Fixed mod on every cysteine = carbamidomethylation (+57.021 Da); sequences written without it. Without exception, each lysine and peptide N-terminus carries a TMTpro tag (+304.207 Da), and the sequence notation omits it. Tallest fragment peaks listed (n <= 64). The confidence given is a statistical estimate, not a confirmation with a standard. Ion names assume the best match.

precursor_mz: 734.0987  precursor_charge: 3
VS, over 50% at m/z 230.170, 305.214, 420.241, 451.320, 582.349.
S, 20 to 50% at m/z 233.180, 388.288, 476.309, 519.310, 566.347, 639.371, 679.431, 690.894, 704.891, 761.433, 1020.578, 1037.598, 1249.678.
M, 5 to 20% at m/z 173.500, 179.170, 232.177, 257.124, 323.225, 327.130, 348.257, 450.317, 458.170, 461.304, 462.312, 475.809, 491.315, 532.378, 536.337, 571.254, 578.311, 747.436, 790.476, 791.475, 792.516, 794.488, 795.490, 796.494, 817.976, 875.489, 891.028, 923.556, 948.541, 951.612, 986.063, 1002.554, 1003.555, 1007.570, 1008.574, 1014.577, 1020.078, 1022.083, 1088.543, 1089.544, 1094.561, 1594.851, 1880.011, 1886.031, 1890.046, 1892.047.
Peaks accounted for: 451.32 [y1 +K], 566.35 [y2 +D], 679.43 [y3 +L], 792.52 [y4 +L], 923.56 [y5 +M], 1037.60 [y6 +N], 1249.68 [y8 +PD], 891.03 [y10^2 +VK], 420.24 [b1 +D], 519.31 [b2 +V], 951.61 [b3 +K], 476.31 [b3^2], 582.35 [b5^2 +PD], 639.37 [b6^2 +N], 704.89 [b7^2 +M], 761.43 [b8^2 +L], 817.98 [b9^2 +L], 875.49 [b10^2 +D], 1020.58 [y6-NH3], 491.32 [a2], 327.13 [int PDN], 458.17 [int PDNM], 532.38 [int VK], 571.25 [int PDNML], 305.21 [tag ion]
Best match: DVKPDNMLLDK 0.99
Modifications: only the fixed ones; Bonds covered: 9 of 10

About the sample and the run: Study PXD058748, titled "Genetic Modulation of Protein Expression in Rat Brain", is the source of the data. Sampled organism(s): Rattus norvegicus. Digestion: trypsin. How were the spectra acquired? On Orbitrap Fusion, using HCD.